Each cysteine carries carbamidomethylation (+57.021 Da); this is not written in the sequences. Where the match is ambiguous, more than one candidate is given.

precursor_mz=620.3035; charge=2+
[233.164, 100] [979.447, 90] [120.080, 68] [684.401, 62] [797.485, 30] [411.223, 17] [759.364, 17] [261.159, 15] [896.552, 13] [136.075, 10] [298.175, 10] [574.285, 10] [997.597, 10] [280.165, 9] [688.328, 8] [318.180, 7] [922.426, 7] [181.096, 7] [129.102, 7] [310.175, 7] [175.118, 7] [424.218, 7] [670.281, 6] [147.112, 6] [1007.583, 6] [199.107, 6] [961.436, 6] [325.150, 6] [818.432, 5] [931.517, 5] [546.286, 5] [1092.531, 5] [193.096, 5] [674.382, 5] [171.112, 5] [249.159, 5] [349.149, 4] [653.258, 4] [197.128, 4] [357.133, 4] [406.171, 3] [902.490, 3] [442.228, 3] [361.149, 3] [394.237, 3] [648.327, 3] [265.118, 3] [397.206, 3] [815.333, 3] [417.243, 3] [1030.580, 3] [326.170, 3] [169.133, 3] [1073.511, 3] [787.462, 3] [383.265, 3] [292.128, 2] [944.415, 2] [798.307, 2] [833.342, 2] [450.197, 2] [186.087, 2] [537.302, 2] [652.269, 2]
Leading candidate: unassigned

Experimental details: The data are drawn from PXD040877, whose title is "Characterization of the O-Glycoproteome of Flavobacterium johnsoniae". Sampled organism(s): Flavobacterium johnsoniae UW101. The proteins had been digested by trypsin. The instrument was Orbitrap Fusion Lumos.